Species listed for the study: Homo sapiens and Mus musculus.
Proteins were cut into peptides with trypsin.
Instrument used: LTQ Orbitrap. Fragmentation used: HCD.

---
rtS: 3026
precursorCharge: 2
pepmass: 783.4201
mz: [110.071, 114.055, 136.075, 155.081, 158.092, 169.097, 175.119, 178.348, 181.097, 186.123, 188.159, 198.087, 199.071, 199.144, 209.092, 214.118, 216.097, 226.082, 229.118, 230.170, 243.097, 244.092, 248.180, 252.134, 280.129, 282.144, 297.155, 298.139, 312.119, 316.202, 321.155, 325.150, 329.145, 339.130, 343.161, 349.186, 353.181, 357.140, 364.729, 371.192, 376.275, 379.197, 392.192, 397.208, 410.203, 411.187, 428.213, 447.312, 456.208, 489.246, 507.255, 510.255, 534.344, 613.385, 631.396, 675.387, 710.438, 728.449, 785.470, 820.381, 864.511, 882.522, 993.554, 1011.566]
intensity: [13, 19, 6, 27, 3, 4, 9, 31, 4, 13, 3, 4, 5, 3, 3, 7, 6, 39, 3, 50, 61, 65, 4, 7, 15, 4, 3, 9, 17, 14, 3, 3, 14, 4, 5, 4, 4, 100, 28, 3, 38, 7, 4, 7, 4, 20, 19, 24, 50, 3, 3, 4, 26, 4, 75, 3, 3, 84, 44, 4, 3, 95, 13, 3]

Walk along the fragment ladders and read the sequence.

For precursor m/z 783.4201 and charge 2+: neutral mass 1564.826 Da.

y series read C-terminus first; origin at water plus a proton (19.018):
y1 376.275: +357.257 = K(+229.16)
y2 447.312: +71.037 = A
y3 534.344: +87.032 = S
y4 631.396: +97.052 = P
y5 728.449: +97.053 = P
y6 785.470: +57.021 = G
y7 882.522: +97.052 = P
y8 1011.566: +129.044 = E
From the last y ion up to MH+: 554.27 = an open gap

From a start of one proton (1.007), the b ions read from the N-terminal end:
b1 114.055: +113.048 = A with the terminal +42.01
b2 243.097: +129.042 = E
b3 357.140: +114.043 = N
b4 456.208: +99.068 = V

Given the precursor mass, the b ion at 456.208 and the y ion at 1011.566 break bonds that are 99.07 apart: V

Sequence matched: [Acetyl]-AENVVEPGPPSAK[TMT6plex] (theoretical mass 1564.830 Da).

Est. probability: 99%
Labelled peaks: 114.055 b1, 155.081 int. PG, 186.123 int. NV-28, 199.144 int. VV, 214.118 int. NV, 216.097 int. EN-28, 226.082 int. EN-18, 229.118 int. VE, 230.170 cleaved tag, 243.097 b2, 244.092 int. EN, 252.134 int. PGP, 282.144 int. PPS, 325.150 int. ENV-18, 329.145 a3, 339.130 b3-18, 343.161 int. ENV, 349.186 int. PGPP, 353.181 int. PPSA, 357.140 b3, 376.275 y1, 428.213 a4, 447.312 y2, 456.208 b4, 507.255 int. PGPPSA, 534.344 y3, 613.385 y4-18, 631.396 y4, 710.438 y5-18, 728.449 y5, 785.470 y6, 820.381 b8-18, 864.511 y7-18, 882.522 y7, 993.554 y8-18, 1011.566 y8